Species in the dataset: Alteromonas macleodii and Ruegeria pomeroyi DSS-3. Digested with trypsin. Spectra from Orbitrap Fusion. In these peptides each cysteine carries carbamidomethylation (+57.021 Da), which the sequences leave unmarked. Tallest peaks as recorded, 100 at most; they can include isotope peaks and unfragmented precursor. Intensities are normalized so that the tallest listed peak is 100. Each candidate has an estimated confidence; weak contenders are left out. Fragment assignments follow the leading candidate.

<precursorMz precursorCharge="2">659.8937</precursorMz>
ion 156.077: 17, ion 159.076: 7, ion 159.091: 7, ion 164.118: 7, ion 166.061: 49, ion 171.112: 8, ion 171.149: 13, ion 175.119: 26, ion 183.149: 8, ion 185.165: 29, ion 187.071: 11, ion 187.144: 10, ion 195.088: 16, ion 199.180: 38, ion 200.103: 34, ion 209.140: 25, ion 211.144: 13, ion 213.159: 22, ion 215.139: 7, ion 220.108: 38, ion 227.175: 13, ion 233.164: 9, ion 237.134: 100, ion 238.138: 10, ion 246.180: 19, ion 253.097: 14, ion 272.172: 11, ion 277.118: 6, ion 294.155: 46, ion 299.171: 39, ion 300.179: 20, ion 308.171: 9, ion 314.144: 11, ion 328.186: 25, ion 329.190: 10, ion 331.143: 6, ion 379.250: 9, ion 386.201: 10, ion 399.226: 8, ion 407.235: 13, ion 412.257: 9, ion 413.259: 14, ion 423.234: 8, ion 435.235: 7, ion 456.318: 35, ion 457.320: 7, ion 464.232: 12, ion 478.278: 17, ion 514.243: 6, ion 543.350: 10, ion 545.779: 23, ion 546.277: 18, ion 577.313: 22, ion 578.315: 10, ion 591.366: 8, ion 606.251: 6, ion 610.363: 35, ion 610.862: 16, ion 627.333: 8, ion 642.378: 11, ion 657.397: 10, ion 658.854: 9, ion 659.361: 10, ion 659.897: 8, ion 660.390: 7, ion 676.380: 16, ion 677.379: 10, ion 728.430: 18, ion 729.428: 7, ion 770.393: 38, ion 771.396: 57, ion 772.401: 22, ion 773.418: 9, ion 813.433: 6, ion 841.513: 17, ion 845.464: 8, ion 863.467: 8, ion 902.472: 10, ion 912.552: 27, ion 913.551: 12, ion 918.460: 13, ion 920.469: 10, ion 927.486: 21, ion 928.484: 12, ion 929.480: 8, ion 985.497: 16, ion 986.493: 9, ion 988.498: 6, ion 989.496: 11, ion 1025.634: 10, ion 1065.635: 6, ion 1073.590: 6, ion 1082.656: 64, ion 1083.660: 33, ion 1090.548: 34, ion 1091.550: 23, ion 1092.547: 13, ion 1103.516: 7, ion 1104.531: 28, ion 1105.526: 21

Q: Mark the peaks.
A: 246.180 y2 +VK, 456.318 y4 +PL, 543.350 y5 +S, 657.397 y6 +N, 728.430 y7 +A, 841.513 y8 +I, 912.552 y9 +A, 1025.634 y10 +L, 1082.656 y11 +G, 610.363 y12²⁺ +H, 237.134 b2 +VH, 294.155 b3 +G, 407.235 b4 +L, 478.278 b5 +A, 591.366 b6 +I, 863.467 b9 +ANS, 412.257 y8-H2O²⁺, 1065.635 y11-NH3, 845.464 b9-H2O, 423.234 b9-H2O²⁺, 209.140 a2, 659.897 prec²⁺, 299.171 int IAN, 308.171 int HGL, 386.201 int IANS, 238.138 b2+i, 457.320 y4+i, 610.862 y12²⁺+i, 729.428 y7+i, 913.551 y9+i, 1083.660 y11+i

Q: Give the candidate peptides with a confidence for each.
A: VHGLAIANSPLVK
Conf.: 99%
Looks chimeric with: VLDAFPTHYPR/2 at m/z 658.34, with 175.119 y1, 213.159 b2, 272.172 y2, 328.186 b3, 399.226 b4, 435.235 y3, 770.393 y6, 988.498 y8